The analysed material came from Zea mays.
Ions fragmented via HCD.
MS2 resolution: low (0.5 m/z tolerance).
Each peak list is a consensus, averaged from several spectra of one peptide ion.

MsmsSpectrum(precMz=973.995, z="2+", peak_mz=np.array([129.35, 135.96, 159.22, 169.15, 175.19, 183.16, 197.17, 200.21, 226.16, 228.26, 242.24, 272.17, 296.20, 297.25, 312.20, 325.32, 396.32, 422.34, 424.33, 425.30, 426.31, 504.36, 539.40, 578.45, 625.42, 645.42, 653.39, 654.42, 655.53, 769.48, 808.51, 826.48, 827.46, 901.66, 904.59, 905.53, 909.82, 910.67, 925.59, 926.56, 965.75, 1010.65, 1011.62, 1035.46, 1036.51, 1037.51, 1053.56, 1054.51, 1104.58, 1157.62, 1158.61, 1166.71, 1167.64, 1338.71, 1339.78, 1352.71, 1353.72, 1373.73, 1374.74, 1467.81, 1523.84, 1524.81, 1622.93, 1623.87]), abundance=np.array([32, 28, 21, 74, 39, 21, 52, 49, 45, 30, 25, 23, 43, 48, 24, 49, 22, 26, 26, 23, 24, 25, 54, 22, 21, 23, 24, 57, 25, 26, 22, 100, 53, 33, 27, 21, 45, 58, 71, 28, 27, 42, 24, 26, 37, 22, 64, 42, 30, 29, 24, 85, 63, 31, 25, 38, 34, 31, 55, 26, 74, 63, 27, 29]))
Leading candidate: GAPVVGNWLQVGDDLNHR
Posterior probability: 0.99
Modifications: none
Formula: C85H131N27O26
Share of listed intensity explained: 56%
Cleavages seen: 15 of 17
Order not fixed by the main ion series: G1-A2, G6-N7
Peak annotations:
y1: 175.19
y2: 312.20
y3: 426.31
y4: 539.40
y5: 654.42
y6: 769.48
y7: 826.48
y8: 925.59
y9: 1053.56
y10: 1166.71
y11: 1352.71
y13: 1523.84
y14: 1622.93
b2: 129.35
b3: 226.16
b4: 325.32
b5: 424.33
y7-H2O: 808.51
b7-NH3: 578.45
b11-NH3: 1104.58
a4: 297.25
a5: 396.32
W immonium: 159.22
y5 13C: 655.53
y7 13C: 827.46
y8 13C: 926.56
y9 13C: 1054.51
y10 13C: 1167.64
y11 13C: 1353.72
y13 13C: 1524.81
y14 13C: 1623.87